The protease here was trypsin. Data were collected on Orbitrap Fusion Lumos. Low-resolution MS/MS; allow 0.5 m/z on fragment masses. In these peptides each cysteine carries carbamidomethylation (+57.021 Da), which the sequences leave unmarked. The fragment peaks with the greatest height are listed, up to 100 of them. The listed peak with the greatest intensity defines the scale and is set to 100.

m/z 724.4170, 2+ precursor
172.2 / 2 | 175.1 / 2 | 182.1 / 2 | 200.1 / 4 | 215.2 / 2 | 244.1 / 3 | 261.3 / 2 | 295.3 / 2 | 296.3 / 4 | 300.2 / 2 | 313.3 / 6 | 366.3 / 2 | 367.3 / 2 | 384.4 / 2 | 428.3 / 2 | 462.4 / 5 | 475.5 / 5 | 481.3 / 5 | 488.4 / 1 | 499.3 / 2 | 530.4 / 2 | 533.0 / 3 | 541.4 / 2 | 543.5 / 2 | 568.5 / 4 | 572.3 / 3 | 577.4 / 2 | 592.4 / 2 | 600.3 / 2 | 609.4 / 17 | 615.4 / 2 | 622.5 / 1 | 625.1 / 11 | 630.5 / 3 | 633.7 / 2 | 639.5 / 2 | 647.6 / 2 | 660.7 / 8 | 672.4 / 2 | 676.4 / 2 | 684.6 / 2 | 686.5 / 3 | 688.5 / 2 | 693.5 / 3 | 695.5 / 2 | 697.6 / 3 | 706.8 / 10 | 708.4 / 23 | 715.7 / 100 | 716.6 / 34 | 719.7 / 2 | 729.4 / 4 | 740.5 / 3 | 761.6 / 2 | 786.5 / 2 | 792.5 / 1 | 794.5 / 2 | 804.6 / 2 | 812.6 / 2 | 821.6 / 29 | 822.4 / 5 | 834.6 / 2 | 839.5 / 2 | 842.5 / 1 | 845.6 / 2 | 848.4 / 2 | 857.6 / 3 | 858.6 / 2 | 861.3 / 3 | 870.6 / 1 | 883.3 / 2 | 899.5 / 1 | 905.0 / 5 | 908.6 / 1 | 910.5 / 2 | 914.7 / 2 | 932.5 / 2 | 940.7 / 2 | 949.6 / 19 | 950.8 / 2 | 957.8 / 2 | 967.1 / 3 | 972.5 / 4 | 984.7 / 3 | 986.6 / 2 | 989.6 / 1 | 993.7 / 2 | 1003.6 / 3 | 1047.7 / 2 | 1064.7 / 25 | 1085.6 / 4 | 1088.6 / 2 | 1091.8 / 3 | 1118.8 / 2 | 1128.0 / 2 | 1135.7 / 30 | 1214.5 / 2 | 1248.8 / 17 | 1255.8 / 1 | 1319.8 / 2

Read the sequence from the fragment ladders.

The precursor, m/z 724.4170 with charge state 2+, has neutral mass 1446.819 Da.

The y series is read from the C-terminus and starts from water plus a proton (19.018):
y1 175.1: +156.1 = R
y ion 462.4: +287.3 = possibly M + R, or T + W
y ion 609.4: +147.0 = F
y ion 708.4: +99.0 = V
y ion 821.6: +113.2 = L/I
y ion 949.6: +128.0 = K/Q
y ion 1064.7: +115.1 = D
y ion 1135.7: +71.0 = A
y ion 1248.8: +113.1 = L/I
Going from the last y ion to the whole peptide (MH+): 199.0 = possibly A + K/Q

Starting from a proton (1.007), the b series reads from the N-terminus:
b2 200.1: +199.1 = possibly A + K/Q
b3 313.3: +113.2 = L/I
b ion 499.3: +186.0 = possibly W, or A + D, or E + G, or S + V
b ion 740.5: +241.2 = possibly K/Q + L/I
b ion 839.5: +99.0 = V

So far the sequence reads [199.1]LAD(K/Q)LVF[287.3]R, with masses in place of the unread parts. Any L could be I.

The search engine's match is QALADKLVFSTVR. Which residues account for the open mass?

- QA: calculated 199.096, observed 199.1
- STV: calculated 287.148, observed 287.3
Total: 1446.819 Da calculated, 1446.819 Da from the precursor.

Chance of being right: 99%
Fragment annotation: y1 175.1 | y4 462.4 | y5 609.4 | y6 708.4 | y7 821.6 | y8 949.6 | y8^2+ 475.5 | y9 1064.7 | y9^2+ 533.0 | y10 1135.7 | y10^2+ 568.5 | y11 1248.8 | y11^2+ 625.1 | y12^2+ 660.7 | b2 200.1 | b3 313.3 | b5 499.3 | b7 740.5 | b8 839.5 | y9-NH3 1047.7 | b3-NH3 296.3 | b4-NH3 367.3 | b5-H2O 481.3 | prec-H2O^2+ 715.7 | y8 isotope 950.8